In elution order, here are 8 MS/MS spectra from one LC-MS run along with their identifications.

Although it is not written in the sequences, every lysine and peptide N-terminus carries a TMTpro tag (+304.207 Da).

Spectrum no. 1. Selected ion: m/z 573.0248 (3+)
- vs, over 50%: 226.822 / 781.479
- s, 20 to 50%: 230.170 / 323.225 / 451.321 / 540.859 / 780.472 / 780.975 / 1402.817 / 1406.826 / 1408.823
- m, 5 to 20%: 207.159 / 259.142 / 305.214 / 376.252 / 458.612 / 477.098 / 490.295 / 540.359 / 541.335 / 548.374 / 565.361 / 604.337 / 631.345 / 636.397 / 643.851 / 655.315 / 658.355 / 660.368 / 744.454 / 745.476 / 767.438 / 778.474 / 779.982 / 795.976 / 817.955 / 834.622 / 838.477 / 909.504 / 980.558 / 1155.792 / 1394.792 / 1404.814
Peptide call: KAAAMANK
Confidence: 0.90
PTMs: only the fixed ones
Backbone bonds with an ion: 7 of 7
Residues whose order the peaks leave open: none
Peak assignments: 451.321 = y(1), 305.214 = cleaved tag, 541.335 = b(5)(2+), 636.397 = y(3), 767.438 = y(4), 565.361 = y(2), 980.558 = y(7), 909.504 = y(6), 838.477 = y(5)

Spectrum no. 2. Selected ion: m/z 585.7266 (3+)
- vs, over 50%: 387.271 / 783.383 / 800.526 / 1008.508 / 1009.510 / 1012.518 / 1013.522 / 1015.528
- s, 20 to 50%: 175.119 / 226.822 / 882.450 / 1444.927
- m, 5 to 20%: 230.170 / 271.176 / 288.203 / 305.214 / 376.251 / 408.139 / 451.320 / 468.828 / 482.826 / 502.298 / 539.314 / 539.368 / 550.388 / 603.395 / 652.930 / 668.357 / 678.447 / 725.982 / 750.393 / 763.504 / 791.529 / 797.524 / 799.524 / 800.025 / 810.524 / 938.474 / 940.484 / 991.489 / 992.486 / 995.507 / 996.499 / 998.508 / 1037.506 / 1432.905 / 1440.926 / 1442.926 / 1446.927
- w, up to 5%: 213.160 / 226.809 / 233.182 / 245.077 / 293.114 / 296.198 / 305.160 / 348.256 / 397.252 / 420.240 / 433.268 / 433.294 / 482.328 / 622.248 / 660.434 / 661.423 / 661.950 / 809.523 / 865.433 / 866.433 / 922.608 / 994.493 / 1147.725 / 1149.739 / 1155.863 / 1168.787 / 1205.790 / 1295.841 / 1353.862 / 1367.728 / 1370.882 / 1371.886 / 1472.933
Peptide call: QKVIQVK
Confidence: 0.90
PTMs: only the fixed ones
Backbone bonds with an ion: 6 of 6
Residues whose order the peaks leave open: none
Peak assignments: 451.320 = y(1), 603.395 = b(5)(2+), 482.826 = b(3)(2+), 791.529 = y(4), 678.447 = y(3), 305.214 = cleaved tag, 539.368 = b(4)(2+), 550.388 = y(2), 652.930 = b(6)(2+), 661.950 = y(6)(2+), 433.268 = b(1), 1205.790 = b(5), 661.423 = y(3)-NH3, 433.294 = b(2)(2+), 660.434 = y(3)-H2O
Further peaks fit a co-eluting peptide: AYEDVIR (2+), giving 175.119 = y(1), 288.203 = y(2), 387.271 = y(3), 502.298 = y(4), 539.314 = b(2), 668.357 = b(3), 783.383 = b(4), 882.450 = b(5)

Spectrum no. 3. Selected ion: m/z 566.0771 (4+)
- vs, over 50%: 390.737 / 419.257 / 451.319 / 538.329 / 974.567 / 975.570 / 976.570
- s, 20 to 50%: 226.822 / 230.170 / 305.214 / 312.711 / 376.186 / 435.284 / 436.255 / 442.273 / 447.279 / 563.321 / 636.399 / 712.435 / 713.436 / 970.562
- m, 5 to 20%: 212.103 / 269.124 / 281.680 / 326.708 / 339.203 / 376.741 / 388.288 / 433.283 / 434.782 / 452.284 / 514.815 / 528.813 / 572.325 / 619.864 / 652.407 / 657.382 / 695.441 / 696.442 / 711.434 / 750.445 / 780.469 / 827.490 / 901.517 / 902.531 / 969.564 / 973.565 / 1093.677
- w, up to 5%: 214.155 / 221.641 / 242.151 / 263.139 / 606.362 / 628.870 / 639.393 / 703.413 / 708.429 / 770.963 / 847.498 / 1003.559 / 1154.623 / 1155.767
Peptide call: HPLQLYSLGTPNGQK
Confidence: 0.99
PTMs: only the fixed ones
Backbone bonds with an ion: 12 of 14
Residues whose order the peaks leave open: P2-L3, G13-Q14
Peak assignments: 390.737 = b(4)(2+), 451.319 = y(1), 442.273 = b(1), 447.279 = b(5)(2+), 563.321 = b(7)-H2O(2+), 636.399 = y(3), 305.214 = cleaved tag, 452.284 = internal PLQL, 572.325 = b(7)(2+), 326.708 = b(3)(2+), 652.407 = b(3), 269.124 = internal PNG, 528.813 = b(6)(2+), 750.445 = y(4), 780.469 = b(4), 339.203 = internal PLQ, 619.864 = b(8)-H2O(2+), 901.517 = y(14)-H2O(2+), 657.382 = b(9)(2+), 281.680 = y(2)-NH3(2+), 628.870 = b(8)(2+), 847.498 = y(5), 221.641 = b(1)(2+)

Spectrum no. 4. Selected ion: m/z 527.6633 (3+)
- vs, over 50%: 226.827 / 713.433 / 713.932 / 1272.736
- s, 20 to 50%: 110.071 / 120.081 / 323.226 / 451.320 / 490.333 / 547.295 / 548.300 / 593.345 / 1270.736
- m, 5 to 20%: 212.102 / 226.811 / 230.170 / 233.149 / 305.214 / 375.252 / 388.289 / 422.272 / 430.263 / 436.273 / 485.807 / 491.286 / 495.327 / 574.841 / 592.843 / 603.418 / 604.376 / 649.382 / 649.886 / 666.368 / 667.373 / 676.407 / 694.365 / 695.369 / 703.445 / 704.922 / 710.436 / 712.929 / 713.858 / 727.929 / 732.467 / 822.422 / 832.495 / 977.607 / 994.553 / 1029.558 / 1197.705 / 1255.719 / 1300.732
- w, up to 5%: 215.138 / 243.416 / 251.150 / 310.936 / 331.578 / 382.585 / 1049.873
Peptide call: WIVEAARK
Confidence: 0.90
PTMs: only the fixed ones
Backbone bonds with an ion: 5 of 7
Residues whose order the peaks leave open: A5-R7
Peak assignments: 451.320 = y(1), 305.214 = cleaved tag, 491.286 = b(1), 375.252 = y(4)(2+), 604.376 = b(2), 703.445 = b(3), 832.495 = b(4), 732.467 = y(4)-NH3, 977.607 = y(6)

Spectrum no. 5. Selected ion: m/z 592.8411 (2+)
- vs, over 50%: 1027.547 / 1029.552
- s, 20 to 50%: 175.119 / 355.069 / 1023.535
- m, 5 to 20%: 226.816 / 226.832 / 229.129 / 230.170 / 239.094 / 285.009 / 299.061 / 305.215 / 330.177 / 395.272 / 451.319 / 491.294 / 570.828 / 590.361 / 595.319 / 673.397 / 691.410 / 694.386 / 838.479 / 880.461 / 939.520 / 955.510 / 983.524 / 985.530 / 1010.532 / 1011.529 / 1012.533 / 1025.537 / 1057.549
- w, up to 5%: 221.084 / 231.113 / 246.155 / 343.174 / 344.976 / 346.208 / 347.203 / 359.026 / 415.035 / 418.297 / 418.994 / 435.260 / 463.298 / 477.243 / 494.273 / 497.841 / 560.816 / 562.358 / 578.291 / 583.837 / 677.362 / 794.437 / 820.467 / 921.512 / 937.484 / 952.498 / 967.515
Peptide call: WVTFTAR
Confidence: 0.99
PTMs: only the fixed ones
Backbone bonds with an ion: 6 of 6
Residues whose order the peaks leave open: none
Peak assignments: 175.119 = y(1), 691.410 = b(3), 491.294 = b(1), 590.361 = b(2), 694.386 = y(6), 673.397 = b(3)-H2O, 838.479 = b(4), 330.177 = y(3)-NH3, 595.319 = y(5), 229.129 = y(2)-NH3, 939.520 = b(5), 305.215 = cleaved tag, 246.155 = y(2), 463.298 = a(1), 494.273 = y(4), 921.512 = b(5)-H2O, 583.837 = prec-H2O(2+), 347.203 = y(3), 477.243 = y(4)-NH3, 578.291 = y(5)-NH3, 677.362 = y(6)-NH3, 820.467 = b(4)-H2O

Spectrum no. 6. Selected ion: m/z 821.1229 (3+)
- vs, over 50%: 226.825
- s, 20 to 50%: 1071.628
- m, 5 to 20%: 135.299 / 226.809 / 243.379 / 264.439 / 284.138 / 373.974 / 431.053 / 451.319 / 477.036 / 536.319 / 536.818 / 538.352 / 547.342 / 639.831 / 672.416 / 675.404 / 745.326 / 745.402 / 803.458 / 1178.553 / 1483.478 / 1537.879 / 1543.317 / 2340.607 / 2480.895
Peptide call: LEQQM[+15.9949]NNVLPWLHSK
Confidence: 0.90
PTMs: oxidation on M5
Backbone bonds with an ion: 6 of 14
Residues whose order the peaks leave open: L1-E2, M5-L9, P10-H13
Peak assignments: 1071.628 = y(6), 675.404 = b(3), 538.352 = y(2), 451.319 = y(1), 547.342 = b(2), 803.458 = b(4), 536.818 = y(6)(2+) isotope, 536.319 = y(6)(2+)

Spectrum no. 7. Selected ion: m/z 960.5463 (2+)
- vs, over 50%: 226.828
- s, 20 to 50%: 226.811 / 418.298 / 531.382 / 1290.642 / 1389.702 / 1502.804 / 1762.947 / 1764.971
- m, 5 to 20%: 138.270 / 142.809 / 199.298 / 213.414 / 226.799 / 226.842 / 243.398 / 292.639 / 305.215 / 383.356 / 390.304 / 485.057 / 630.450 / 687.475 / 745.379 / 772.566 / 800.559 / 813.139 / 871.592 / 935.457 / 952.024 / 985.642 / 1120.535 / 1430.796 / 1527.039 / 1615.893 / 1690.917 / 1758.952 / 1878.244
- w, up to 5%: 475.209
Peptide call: LIVGLANPGAEYAATR
Confidence: 0.90
PTMs: only the fixed ones
Backbone bonds with an ion: 7 of 15
Residues whose order the peaks leave open: P8-R16
Peak assignments: 418.298 = b(1), 1290.642 = y(13), 1389.702 = y(14), 531.382 = b(2), 1502.804 = y(15), 630.450 = b(3), 935.457 = y(9), 985.642 = b(7), 687.475 = b(4), 305.215 = cleaved tag, 1120.535 = y(11), 390.304 = a(1), 871.592 = b(6), 772.566 = a(5), 800.559 = b(5)

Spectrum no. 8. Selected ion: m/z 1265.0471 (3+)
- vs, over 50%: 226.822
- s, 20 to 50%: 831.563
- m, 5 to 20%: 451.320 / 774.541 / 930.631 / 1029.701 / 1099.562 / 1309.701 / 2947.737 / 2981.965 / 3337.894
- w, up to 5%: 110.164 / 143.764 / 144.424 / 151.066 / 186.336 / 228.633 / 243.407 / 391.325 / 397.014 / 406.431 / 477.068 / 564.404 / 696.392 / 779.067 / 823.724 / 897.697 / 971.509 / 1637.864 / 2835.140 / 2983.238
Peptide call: IYDTSSQPLSQILSQVQQDGASIVVGPLLK
Confidence: 0.90
PTMs: only the fixed ones
Backbone bonds with an ion: 11 of 29
Residues whose order the peaks leave open: I1-D3, T4-S6, P8-L9, S10-I12, L13-I23, P27-L28
Peak assignments: 831.563 = y(5), 774.541 = y(4), 1099.562 = b(7), 451.320 = y(1), 1029.701 = y(7), 930.631 = y(6), 1309.701 = b(9), 564.404 = y(2), 1637.864 = b(12), 971.509 = b(6), 696.392 = b(3)

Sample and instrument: Proteolysis: trypsin. The instrument was Orbitrap Fusion Lumos.